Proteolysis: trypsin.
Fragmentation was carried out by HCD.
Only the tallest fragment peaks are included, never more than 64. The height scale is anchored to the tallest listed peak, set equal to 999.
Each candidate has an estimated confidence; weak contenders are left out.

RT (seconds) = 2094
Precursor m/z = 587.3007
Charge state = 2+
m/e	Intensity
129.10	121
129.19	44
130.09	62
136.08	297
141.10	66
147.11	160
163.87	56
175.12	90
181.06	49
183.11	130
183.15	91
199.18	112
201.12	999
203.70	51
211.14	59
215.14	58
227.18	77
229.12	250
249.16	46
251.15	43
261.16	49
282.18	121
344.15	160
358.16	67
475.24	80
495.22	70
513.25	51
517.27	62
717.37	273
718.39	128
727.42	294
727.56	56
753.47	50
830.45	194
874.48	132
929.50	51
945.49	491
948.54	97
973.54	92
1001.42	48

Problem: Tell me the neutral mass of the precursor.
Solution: First m/z − 1.00728, then × 2: 1172.587 Da.

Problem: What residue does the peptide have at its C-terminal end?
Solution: R, arginine.

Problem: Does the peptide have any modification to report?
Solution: No, there is none to report.

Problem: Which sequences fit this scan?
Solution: DIDLEINWR
Confidence: 0.98
Other possibilities: none

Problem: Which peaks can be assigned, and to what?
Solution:
y(1)+ 175.12
y(3)+ 475.24
y(5)+ 717.37
y(6)+ 830.45
y(7)+ 945.49
b(2)+ 229.12
b(3)+ 344.15
a(2)+ 201.12
int DLE 358.16

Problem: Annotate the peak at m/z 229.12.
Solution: That's b(2)+ at m/z 229.12, in other words the first 2 residues (DI), charge 1+.